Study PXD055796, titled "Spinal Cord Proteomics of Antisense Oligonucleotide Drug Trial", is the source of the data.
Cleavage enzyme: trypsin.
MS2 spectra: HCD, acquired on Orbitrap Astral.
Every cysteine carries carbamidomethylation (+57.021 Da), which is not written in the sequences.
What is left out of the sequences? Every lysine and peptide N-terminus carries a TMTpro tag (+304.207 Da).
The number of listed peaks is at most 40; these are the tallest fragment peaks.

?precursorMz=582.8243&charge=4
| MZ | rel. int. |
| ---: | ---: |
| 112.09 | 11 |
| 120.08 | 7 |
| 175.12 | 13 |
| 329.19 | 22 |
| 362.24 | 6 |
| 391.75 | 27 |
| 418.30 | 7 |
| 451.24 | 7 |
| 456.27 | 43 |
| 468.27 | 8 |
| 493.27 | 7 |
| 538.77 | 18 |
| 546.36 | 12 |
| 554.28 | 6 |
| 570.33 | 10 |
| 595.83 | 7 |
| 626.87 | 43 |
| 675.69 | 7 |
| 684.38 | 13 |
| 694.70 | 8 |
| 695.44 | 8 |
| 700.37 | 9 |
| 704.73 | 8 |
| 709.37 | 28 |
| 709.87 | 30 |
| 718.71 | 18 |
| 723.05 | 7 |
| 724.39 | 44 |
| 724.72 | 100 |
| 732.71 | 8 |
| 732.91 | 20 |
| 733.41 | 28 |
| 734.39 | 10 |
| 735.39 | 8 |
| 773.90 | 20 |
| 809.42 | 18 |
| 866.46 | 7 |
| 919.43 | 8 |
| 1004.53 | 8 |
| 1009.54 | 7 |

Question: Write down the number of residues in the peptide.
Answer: Its length is 18 residues.

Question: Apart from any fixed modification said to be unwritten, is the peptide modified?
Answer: No, there is none to report.

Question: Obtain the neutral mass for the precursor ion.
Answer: 2327.268 Da, calculated as (m/z − 1.00728) × 4.

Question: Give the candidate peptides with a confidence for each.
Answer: GMTNRPDLIDEALLRPGR
Certainty: high, 99%

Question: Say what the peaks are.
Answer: 175.12 (y1) | 329.19 (y3) | 391.75 (y7^2) | 456.27 (y8^2) | 570.33 (y10^2) | 626.87 (y11^2) | 684.38 (y12^2) | 732.91 (y13^2) | 362.24 (b1) | 493.27 (b2) | 538.77 (b7^2) | 709.37 (b10^2) | 773.90 (b11^2) | 809.42 (b12^2) | 468.27 (y4-17) | 1009.54 (y9-17) | 724.39 (y13-17^2) | 700.37 (b10-18^2) | 554.28 (int(PDLID)) | 112.09 (immonium R-17) | 709.87 (b10^2+i) | 733.41 (y13^2+i)

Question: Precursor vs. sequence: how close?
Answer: Calculated m/z 582.8249 implies an error of -1.0 ppm.

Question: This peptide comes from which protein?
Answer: Vesicle-fusing ATPase (NSF, P46459), residues 371 to 388.